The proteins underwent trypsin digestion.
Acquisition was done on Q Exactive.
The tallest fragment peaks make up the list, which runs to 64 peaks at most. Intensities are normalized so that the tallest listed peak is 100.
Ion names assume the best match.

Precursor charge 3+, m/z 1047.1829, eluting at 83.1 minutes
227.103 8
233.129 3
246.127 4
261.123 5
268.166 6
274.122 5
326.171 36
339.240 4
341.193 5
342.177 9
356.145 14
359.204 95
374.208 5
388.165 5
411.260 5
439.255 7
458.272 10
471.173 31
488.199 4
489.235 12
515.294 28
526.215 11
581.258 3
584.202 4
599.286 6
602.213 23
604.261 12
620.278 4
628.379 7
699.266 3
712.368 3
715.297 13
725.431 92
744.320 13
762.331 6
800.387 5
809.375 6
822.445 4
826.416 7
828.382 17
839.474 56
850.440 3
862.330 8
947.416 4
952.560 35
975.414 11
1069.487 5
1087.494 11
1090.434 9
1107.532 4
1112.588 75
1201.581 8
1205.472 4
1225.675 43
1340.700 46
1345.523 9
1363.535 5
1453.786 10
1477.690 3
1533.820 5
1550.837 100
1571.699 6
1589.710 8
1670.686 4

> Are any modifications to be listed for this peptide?
Yes. What should be reported: carbamidomethylation on C19.

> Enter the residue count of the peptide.
28 residues long.

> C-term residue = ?
R = arginine.

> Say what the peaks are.
y3 359.204
y4 458.272
y5 515.294
y6 628.379
y7 725.431
y8 839.474
y9 952.560
y10 1112.588
y11 1225.675
y12 1340.700
y13 1453.786
y14 1550.837
b7 828.382
b10 1201.581
b14 1589.710
y3-18 341.193
y3-17 342.177
y8-17 822.445
y14-17 1533.820
b14-18 1571.699
a7 800.387
int. PE 227.103
int. PY-28 233.129
int. IC(+57.02)-28 246.127
int. PY 261.123
int. PLG 268.166
int. IC(+57.02) 274.122
int. PLD 326.171
int. PEE 356.145
int. PYL 374.208
int. C(+57.02)LN 388.165
int. PLDI 439.255
int. PEED 471.173
int. PYLD 489.235
int. PLDIC(+57.02) 599.286
int. PEEDM 602.213
int. PYLDD 604.261
int. PEEDMP 699.266
int. PLDIC(+57.02)L 712.368

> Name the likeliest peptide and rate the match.
ILPEEDMPYLDDGTPLDIC(+57.02)LNPLGVPSR [high, 99%]